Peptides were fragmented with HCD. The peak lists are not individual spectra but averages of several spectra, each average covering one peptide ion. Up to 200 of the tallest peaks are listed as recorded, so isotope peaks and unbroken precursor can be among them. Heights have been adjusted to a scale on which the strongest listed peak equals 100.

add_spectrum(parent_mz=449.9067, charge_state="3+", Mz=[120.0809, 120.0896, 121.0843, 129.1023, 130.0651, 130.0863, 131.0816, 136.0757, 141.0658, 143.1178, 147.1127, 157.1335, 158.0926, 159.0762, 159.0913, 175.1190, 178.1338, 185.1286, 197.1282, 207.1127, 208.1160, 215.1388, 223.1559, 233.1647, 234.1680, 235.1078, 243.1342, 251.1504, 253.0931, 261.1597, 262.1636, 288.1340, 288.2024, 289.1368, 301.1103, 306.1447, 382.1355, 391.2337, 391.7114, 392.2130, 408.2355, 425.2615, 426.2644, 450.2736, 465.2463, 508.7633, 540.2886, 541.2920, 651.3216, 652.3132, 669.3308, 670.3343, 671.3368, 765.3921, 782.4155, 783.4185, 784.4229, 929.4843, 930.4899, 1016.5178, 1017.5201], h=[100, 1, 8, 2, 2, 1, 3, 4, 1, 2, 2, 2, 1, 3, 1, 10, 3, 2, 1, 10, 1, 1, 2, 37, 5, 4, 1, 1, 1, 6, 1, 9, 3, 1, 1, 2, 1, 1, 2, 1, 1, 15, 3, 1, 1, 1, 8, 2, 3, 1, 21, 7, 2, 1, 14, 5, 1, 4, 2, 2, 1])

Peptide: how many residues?
It has 11 residues.

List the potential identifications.
FIASFIEDHLR
Confidence: very strong

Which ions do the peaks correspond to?
175.1190 y1, 288.2024 y2, 425.2615 y3, 540.2886 y4, 669.3308 y5, 782.4155 y6, 391.7114 y6^2, 929.4843 y7, 465.2463 y7^2, 1016.5178 y8, 508.7633 y8^2, 261.1597 b2, 158.0926 y1-17, 408.2355 y3-17, 651.3216 y5-18, 765.3921 y6-17, 233.1647 a2, 131.0816 AS-28 internal, 141.0658 AS-18 internal, 157.1335 IA-28 internal, 159.0762 AS internal, 185.1286 IA internal, 207.1127 SF-28 internal, 215.1388 IE-28 internal, 223.1559 HL-28 internal, 235.1078 SF internal, 243.1342 IE internal, 251.1504 HL internal, 253.0931 DH internal, 288.1340 ASF-18 internal, 306.1447 ASF internal, 382.1355 EDH internal, 120.0809 imm F, 121.0843 imm F iso1, 208.1160 SF-28 internal iso1, 234.1680 a2 iso1, 262.1636 b2 iso1, 289.1368 ASF-18 internal iso1, 392.2130 y6^2 iso1, 426.2644 y3 iso1, 541.2920 y4 iso1, 670.3343 y5 iso1, 671.3368 y5 iso2, 783.4185 y6 iso1, 784.4229 y6 iso2, 930.4899 y7 iso1, 1017.5201 y8 iso1